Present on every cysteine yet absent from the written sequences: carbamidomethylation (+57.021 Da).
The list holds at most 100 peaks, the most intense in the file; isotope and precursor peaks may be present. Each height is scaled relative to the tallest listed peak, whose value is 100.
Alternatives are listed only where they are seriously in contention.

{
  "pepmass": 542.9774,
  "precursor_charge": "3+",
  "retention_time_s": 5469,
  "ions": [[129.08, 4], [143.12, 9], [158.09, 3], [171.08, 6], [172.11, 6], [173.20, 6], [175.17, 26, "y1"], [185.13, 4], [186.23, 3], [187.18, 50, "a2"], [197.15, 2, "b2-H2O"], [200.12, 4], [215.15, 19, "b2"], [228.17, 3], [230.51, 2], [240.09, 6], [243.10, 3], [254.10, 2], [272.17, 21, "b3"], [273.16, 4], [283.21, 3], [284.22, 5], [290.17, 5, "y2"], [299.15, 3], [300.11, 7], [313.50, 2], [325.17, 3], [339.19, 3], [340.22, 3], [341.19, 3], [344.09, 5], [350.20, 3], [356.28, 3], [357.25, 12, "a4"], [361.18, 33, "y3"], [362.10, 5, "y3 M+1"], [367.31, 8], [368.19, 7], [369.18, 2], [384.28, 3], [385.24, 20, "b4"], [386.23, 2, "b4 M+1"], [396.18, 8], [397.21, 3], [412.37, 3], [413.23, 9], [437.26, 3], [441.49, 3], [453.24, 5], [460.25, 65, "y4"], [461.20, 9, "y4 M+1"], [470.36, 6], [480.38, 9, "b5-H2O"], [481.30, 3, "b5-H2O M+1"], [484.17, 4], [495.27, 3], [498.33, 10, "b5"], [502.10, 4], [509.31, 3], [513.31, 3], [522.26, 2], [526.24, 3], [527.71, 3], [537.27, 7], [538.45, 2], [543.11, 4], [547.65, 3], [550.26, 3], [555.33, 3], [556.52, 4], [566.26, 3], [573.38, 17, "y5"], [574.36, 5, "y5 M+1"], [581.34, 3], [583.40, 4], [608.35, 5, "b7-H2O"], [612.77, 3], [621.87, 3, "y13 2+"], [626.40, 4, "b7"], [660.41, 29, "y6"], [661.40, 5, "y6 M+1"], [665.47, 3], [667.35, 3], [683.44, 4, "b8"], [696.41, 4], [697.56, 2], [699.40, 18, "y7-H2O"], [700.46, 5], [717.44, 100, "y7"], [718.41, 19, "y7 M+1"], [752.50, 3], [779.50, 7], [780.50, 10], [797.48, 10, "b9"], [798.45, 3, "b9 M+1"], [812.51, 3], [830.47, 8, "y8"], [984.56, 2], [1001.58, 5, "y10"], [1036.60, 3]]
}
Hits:
1. TLGLIGAGNIGSIVADR | 0.99
PTMs: none
Error: +0.2 ppm
Bonds covered: 14 of 16
Residues the ladder does not order: T1-L2, G6-A7

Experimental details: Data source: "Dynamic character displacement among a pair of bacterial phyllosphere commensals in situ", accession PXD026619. Species listed for the study: Rhizobium sp. Leaf68 and Sphingomonas sp. Leaf257. Cleaved with trypsin. Instrument: Orbitrap Fusion; fragmentation: HCD. Expect fragment mass errors of up to 0.5 m/z.